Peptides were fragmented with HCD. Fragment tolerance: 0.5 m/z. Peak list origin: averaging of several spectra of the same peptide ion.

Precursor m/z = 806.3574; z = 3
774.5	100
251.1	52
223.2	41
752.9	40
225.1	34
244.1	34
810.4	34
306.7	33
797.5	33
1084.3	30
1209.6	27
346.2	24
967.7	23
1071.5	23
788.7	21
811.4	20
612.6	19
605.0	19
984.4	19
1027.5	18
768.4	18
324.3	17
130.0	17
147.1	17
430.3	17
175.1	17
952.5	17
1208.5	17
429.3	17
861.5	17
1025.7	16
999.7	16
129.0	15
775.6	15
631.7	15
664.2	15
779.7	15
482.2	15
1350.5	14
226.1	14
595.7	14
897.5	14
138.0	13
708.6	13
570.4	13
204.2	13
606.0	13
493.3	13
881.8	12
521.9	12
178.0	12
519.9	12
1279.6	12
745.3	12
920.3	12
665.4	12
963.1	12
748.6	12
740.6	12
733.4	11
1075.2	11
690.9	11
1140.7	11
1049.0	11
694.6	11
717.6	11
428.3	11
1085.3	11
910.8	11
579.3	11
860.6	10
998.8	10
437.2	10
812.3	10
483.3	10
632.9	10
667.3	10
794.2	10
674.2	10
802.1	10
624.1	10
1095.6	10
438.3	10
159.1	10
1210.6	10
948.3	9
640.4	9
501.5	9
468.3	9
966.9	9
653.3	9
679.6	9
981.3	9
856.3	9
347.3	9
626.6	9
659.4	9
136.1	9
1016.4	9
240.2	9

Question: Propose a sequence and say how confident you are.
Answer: HLLSQGSNDWAHSSSPGYC[Carbamidomethyl]ADK
Confidence: almost certain

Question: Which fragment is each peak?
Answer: [(136.1, "imm. Y"), (147.1, "y1"), (159.1, "imm. W"), (223.2, "a2"), (244.1, "y2-H2O"), (251.1, "b2"), (493.3, "y4"), (579.3, "b5"), (605.0, "y11^2+"), (640.4, "y12^2+"), (717.6, "b13^2+"), (733.4, "y13^2+"), (810.4, "y7"), (811.4, "y7 iso1"), (897.5, "y8"), (952.5, "b9"), (963.1, "b18^2+"), (984.4, "y9"), (1027.5, "y19^2+"), (1071.5, "y10"), (1084.3, "y20^2+"), (1140.7, "y21^2+"), (1208.5, "y11"), (1209.6, "b11"), (1210.6, "b11 iso1"), (1279.6, "y12")]

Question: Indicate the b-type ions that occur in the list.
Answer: b2, b5, b9, b11, b13 and b18.

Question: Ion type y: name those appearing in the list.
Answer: y1, y4, y7, y8, y9, y10, y11, y12, y13, y19, y20 and y21.

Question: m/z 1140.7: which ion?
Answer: m/z 1140.7 represents y21^2+, namely the last 21 residues (LLSQGSNDWAHSSSPGYCADK), charge 2+.